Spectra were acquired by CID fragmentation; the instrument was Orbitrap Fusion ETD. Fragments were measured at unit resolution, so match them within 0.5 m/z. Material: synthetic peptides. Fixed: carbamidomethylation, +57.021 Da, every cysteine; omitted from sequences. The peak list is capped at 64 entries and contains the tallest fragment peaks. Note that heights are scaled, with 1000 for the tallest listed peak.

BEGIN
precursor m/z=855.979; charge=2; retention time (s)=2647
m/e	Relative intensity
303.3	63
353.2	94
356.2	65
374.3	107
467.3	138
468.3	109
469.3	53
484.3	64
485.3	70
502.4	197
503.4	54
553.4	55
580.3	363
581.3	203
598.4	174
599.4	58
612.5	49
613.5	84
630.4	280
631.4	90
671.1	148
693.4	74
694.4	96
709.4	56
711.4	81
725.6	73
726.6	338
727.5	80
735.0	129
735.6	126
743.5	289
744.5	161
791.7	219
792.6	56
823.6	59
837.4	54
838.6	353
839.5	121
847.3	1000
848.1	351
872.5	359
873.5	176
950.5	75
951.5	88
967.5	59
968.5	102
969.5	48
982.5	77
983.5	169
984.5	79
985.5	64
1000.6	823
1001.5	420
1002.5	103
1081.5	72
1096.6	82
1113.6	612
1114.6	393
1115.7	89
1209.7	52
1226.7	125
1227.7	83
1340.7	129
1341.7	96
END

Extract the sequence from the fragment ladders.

The 2+ precursor ion, m/z 855.979, has neutral mass 1709.943 Da.

The y-ion series, read from the C-terminus, with a start of 19.018 (water plus a proton):
y2 303.3: +284.3 = a gap that may be F + H, or H + M(+15.99), or K/Q + R (this step gives no order)
y3 374.3: +71.0 = A
y4 502.4: +128.1 = K/Q
y5 630.4: +128.0 = K/Q
y6 743.5: +113.1 = L/I
y7 872.5: +129.0 = E
y8 1000.6: +128.1 = K/Q
y9 1113.6: +113.0 = L/I
y10 1226.7: +113.1 = L/I
y11 1340.7: +114.0 = N
From: last y ion; to: whole peptide (MH+); difference: 370.3 = an unresolved gap

The b series goes from the N-terminus, and its starting value is a proton (1.007):
b? 598.4: +597.4 = an unresolved gap
b? 711.4: +113.0 = L/I
b? 968.5: +257.1 = a gap that may be A + W, or C(+57.02) + P, or E + K/Q, or R + T (this step gives no order)
b? 1081.5: +113.0 = L/I
b? 1209.7: +128.2 = K/Q

The steps fix <370.3>NLL(K/Q)EL(K/Q)(K/Q)A<284.3>, where a mass stands for residues that they leave open. I and L are not distinguished.

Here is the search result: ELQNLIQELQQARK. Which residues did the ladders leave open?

ELQ accounts for the 370.3 gap (calc. 370.185).
RK accounts for the 284.3 gap (calc. 284.196).
Whole peptide: calculated 1709.942 Da, measured 1709.943.

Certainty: secure
Interpreted peaks:
ion	m/z
parent-H2O++	847.3
y8+	1000.6
y9+	1113.6
y8+ iso1	1001.5
y9+ iso1	1114.6
b5-H2O+	580.3
y7+	872.5
y6+	743.5
y5+	630.4
y13++	791.7
y4+	502.4
y7+ iso1	873.5
b5+	598.4
y8-NH3+	983.5
y6+ iso1	744.5
y11++	671.1
b4-H2O+	467.3
y12++	735.0
y11+	1340.7
y10+	1226.7
y3+	374.3
b8+	968.5
b6-NH3+	694.4
y11+ iso1	1341.7
b3-H2O+	353.2
y5+ iso1	631.4
b8-NH3+	951.5
y10+ iso1	1227.7
y9-NH3+	1096.6
b6+	711.4
y8-NH3+ iso1	984.5
y8-H2O+	982.5
b8-H2O+	950.5
b6-H2O+	693.4
b9+	1081.5
y3-H2O+	356.2
y4-H2O+	484.3
y2+	303.3
b5+ iso1	599.4
y4+ iso1	503.4
b10+	1209.7
y5-H2O+	612.5
b8+ iso1	969.5